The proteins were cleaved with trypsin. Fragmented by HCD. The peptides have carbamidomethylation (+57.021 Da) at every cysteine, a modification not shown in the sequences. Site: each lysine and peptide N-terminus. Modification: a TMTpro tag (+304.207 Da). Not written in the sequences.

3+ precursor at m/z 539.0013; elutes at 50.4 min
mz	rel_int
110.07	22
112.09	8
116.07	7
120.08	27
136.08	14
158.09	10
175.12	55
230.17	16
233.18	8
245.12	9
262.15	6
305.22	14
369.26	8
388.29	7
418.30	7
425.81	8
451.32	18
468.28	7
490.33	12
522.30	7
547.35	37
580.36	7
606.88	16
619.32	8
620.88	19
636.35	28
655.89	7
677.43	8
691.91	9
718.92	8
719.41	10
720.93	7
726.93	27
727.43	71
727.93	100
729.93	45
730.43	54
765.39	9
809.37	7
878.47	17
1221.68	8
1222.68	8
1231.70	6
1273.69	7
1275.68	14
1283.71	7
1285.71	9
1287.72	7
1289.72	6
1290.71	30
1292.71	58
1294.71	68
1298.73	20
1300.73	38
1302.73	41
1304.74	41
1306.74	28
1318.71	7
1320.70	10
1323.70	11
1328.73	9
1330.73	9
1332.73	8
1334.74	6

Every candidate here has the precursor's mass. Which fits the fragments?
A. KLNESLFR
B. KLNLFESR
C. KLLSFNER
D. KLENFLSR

The peptide is KLENFLSR (D).

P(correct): 99%
Peak identities:
m/z 175.12: y1
m/z 262.15: y2
m/z 522.30: y4
m/z 636.35: y5
m/z 765.39: y6
m/z 878.47: y7
m/z 369.26: b1++
m/z 425.81: b2++
m/z 490.33: b3++
m/z 547.35: b4++
m/z 620.88: b5++
m/z 677.43: b6++
m/z 720.93: b7++
m/z 158.09: y1-NH3
m/z 245.12: y2-NH3
m/z 619.32: y5-NH3
m/z 112.09: imm R-NH3
m/z 120.08: imm F
m/z 305.22: cleaved tag